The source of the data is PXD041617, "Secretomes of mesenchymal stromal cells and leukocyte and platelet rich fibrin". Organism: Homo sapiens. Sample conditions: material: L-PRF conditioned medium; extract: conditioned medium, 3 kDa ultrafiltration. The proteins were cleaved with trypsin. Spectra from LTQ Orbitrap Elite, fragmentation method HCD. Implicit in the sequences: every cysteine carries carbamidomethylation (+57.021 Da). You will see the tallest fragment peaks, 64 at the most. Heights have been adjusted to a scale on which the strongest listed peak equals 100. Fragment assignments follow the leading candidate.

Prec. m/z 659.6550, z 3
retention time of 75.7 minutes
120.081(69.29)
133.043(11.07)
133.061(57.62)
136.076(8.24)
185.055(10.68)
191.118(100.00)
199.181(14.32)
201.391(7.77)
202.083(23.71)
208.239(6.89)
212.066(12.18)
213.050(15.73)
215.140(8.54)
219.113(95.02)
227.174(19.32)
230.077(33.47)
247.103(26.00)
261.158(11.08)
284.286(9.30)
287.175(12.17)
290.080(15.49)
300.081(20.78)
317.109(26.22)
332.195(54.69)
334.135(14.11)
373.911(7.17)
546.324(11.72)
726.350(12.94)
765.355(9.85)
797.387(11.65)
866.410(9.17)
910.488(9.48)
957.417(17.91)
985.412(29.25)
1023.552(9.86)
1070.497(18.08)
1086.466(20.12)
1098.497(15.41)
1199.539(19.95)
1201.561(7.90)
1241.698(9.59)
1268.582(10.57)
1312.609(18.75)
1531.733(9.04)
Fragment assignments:
m/z 133.061: y1+
m/z 247.103: y2+
m/z 334.135: y3+
m/z 219.113: b2+
m/z 332.195: b3+
m/z 546.324: b5+
m/z 230.077: y2-NH3+
m/z 317.109: y3-NH3+
m/z 191.118: a2+
m/z 199.181: LL-CO internal
m/z 202.083: SN internal
m/z 215.140: LT internal
m/z 227.174: LL internal
m/z 261.158: FL internal
m/z 290.080: CE internal
m/z 120.081: imm F
m/z 133.043: imm C(cam)
Proposed sequence: AFLLTPRNQEACELSNN (90%)
Molecular formula: C83H133N25O29S
Theoretical neutral mass: 1975.9422 Da
Mass error: +0.5 ppm
Explained intensity: 63%
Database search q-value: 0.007
Protein: Apolipoprotein M (APOM, O95445)
Residues: 172-188
Organism: Homo sapiens
Measured neutral mass: 1975.943 Da
Residues whose order the peaks leave open: A1-F2, L4-T5, P6-L14